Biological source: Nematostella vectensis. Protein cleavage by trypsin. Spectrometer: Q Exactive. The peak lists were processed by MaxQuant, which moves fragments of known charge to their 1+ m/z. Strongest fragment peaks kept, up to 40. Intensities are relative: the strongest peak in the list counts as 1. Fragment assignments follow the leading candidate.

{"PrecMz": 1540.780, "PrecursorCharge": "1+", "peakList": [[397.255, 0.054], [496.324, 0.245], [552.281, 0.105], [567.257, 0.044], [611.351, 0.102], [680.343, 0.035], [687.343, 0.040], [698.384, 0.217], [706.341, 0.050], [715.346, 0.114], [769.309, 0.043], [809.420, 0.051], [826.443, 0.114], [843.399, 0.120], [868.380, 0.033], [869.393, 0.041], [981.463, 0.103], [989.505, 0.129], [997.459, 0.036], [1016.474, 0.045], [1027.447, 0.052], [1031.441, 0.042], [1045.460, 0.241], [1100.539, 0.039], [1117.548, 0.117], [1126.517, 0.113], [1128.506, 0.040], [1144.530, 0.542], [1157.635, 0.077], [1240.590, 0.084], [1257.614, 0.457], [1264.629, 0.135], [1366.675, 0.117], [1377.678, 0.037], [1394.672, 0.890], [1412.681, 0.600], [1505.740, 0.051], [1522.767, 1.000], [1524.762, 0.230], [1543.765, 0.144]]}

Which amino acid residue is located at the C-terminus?
Lysine, K.

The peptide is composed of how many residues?
12 residues in total.

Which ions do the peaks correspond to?
y3 397.26
y4 496.32
y5 611.35
y6 698.38
y7 826.44
y8 989.51
y10 1264.63
b4 552.28
b5 715.35
b6 843.40
b8 1045.46
b9 1144.53
b10 1257.61
b11 1394.67
y7-17 809.42
y9-17 1100.54
b8-18 1027.45
b9-18 1126.52
b10-17 1240.59
a11 1366.68
prec-18 1522.77
int(FQYQ) 567.26

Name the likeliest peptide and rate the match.
#1 YIFQYQSDVIHK	secure